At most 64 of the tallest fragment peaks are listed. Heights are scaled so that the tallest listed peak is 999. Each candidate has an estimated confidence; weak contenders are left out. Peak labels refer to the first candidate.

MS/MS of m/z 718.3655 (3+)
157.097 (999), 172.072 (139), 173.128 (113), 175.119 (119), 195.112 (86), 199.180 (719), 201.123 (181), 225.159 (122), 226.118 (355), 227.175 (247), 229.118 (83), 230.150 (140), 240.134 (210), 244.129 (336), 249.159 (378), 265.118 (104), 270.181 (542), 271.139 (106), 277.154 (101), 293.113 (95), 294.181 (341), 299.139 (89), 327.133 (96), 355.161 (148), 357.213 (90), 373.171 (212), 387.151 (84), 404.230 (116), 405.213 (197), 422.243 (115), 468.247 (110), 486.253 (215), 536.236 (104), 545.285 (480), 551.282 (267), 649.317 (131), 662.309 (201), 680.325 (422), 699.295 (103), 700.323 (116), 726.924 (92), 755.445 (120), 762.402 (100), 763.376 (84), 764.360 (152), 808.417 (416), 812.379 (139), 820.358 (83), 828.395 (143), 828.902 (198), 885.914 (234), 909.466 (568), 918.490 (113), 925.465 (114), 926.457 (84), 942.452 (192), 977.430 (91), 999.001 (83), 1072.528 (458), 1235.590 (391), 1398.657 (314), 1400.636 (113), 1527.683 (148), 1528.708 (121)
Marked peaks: y2 +FK at 294.18 | y3 +Q at 422.24 | y4 +E at 551.28 | y5 +E at 680.33 | y6 +K at 808.42 | y7 +T at 909.47 | y8 +Y at 1072.53 | y9 +Y at 1235.59 | y10 +Y at 1398.66 | y11 +E at 1527.68 | y11^2+ at 764.36 | y12^2+ +K at 828.40 | y13^2+ +D at 885.91 | y14^2+ +I at 942.45 | y15^2+ +I at 999.00 | b1 +(+43.01)-I at 157.10 | b2 +I at 270.18 | b7 at 918.49 | y2-NH3 at 277.15 | y3-H2O at 404.23 | y3-NH3 at 405.21 | y5-H2O at 662.31 | internal II-CO at 199.18 | internal ID-CO at 201.12 | internal II at 227.18 | internal ID at 229.12 | internal TK at 230.15 | internal DK at 244.13 | internal YT at 265.12 | internal EY at 293.11 | internal YY-CO at 299.14 | internal YY at 327.13 | internal DKE-H2O at 355.16 | internal IDK at 357.21 | internal DKE at 373.17 | internal EEQ at 387.15 | internal IDKE at 486.25 | internal DKEY at 536.24 | y12^2+ M+1 at 828.90
Assignment: (+43.01)-IIIDKEYYYTKEEQFK (0.99)
Modified residues: carbamylation on the N-terminus
Calculated monoisotopic mass: 2152.0728 Da
Mass error: +0.9 ppm
Bonds covered: 14 of 15
Species: Homo sapiens

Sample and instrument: The sample was prepared from Homo sapiens. Experimental condition: material: lung tissue; clinical group: lung squamous cell carcinoma tumor; method: label-free LC-MS/MS, Q Exactive, basic reversed-phase fractionation; fraction: bRPLC fraction 04. Digestion was done with trypsin. Peptide fragmentation: HCD.